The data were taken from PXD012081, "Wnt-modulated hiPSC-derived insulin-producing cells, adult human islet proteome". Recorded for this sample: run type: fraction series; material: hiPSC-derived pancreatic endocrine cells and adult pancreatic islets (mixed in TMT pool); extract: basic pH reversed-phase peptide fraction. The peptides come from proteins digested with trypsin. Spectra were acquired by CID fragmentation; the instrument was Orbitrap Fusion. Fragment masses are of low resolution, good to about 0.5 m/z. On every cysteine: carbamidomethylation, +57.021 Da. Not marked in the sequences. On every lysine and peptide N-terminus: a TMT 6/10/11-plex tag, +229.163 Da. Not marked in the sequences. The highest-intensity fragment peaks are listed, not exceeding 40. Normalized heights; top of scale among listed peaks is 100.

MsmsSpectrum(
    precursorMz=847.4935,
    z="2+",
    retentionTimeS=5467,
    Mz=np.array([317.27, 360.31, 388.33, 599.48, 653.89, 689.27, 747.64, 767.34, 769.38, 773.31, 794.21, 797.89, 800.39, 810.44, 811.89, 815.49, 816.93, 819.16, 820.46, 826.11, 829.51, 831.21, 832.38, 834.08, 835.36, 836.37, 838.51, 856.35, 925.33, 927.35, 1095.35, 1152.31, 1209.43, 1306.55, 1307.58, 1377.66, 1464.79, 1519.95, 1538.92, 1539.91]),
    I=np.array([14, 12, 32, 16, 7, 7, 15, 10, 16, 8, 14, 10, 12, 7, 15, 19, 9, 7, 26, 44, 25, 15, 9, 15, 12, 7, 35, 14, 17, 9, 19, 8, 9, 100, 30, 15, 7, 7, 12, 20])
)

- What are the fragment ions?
  317.27 (b1); 360.31 (a2); 388.33 (b2); 599.48 (b5); 653.89 (y14²⁺); 689.27 (y15²⁺); 767.34 (b7); 769.38 (y7); 810.44 (a8); 820.46 (b8-H2O); 838.51 (parent-H2O²⁺); 856.35 (y8); 925.33 (b9); 927.35 (y9); 1095.35 (y11); 1209.43 (y13); 1306.55 (y14); 1307.58 (y14 13C); 1377.66 (y15); 1519.95 (b15)

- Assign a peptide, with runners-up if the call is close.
  SAPGGPAASPSALLLR 99%

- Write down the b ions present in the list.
  b1, b2, b5, b7, b9 and b15.

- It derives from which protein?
  E3 ubiquitin-protein ligase TRIM71 (TRIM71, Q2Q1W2), residues 179 to 194.

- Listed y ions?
  y7, y8, y9, y11, y13, y14 and y15.

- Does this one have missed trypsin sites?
  No.